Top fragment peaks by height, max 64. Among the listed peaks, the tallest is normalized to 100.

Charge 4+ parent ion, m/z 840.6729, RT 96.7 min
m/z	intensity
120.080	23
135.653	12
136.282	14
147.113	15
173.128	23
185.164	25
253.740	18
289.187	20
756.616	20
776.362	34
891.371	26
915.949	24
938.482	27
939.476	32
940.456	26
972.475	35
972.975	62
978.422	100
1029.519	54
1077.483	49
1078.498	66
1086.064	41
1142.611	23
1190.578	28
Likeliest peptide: LVTSHGGIFQESLDKDTDLLLVSDDDWAAAK, probability 90%
Formula: C148H231N37O52
Theoretical neutral mass: 3358.6569 Da
Matched intensity: 56%
Cleavages seen: 9 of 30
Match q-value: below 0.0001
Source protein: Poly [ADP-ribose] polymerase (TGME49_270840, S8GIX6)
Position in protein: 304-334
Species: Toxoplasma gondii
Measured neutral mass: 3358.662 Da
Interpreted peaks: 978.422 = y9; 972.975 = b18^2+i; 1077.483 = y10; 972.475 = b18^2; 776.362 = y7; 1190.578 = y11; 938.482 = y17^2; 891.371 = y8; 185.164 = a2; 120.080 = immonium F; 289.187 = y3; 147.113 = y1

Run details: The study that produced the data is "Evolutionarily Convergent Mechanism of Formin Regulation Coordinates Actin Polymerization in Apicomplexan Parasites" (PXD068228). The analysed material came from Toxoplasma gondii ME49. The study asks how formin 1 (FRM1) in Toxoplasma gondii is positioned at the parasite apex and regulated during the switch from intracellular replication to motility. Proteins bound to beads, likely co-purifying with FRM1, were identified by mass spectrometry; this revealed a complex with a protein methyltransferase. Conditions of this sample: strain: ME49; extract: in-gel tryptic digest. The protease used was trypsin. Spectra from Orbitrap Eclipse.